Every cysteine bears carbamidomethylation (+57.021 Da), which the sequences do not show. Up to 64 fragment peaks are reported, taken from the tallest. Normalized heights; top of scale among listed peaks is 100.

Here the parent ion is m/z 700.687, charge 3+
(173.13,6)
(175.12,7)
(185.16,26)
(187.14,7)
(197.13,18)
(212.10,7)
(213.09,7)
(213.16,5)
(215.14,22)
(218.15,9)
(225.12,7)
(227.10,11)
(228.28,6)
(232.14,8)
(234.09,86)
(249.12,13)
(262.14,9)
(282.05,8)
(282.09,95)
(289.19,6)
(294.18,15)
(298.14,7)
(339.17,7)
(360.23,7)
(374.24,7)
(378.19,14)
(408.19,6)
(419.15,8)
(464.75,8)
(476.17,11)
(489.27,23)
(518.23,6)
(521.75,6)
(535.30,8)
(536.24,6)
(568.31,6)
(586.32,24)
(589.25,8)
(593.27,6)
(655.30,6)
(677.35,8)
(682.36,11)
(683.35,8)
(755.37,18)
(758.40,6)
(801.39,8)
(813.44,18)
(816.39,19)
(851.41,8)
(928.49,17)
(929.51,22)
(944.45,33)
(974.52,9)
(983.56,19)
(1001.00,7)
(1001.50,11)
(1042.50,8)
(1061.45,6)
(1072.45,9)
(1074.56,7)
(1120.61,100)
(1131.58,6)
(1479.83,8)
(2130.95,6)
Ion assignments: 294.18 -> y2 +FK, 801.39 -> y6, 851.41 -> y15²⁺, 944.45 -> y17²⁺ +GE, 1001.00 -> y18²⁺ +L, 213.16 -> b2 +VL, 1074.56 -> b10, 1131.58 -> b11 +G, 185.16 -> a2, 1001.50 -> y18²⁺ isotope
Peptide candidates:
1) VLGETRPSSFGPATYQDFK - good
Elemental formula: C95H142N24O30 | Share of listed intensity explained: 14% | Backbone bonds with an ion: 7 of 18 | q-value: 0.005 | Residues whose order the peaks leave open: G3-E4, T5-F10, P12-A13, T14-D17, F18-K19

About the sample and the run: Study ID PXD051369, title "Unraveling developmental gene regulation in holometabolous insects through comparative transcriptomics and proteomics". Derived from Bombyx mori. Sample conditions: material: whole animal; time: pupa, day 3 post-pupation; stage: pupa. Protein digestion was performed with trypsin. Mass spectrometer: Orbitrap Exploris 480. Fragmentation method: HCD.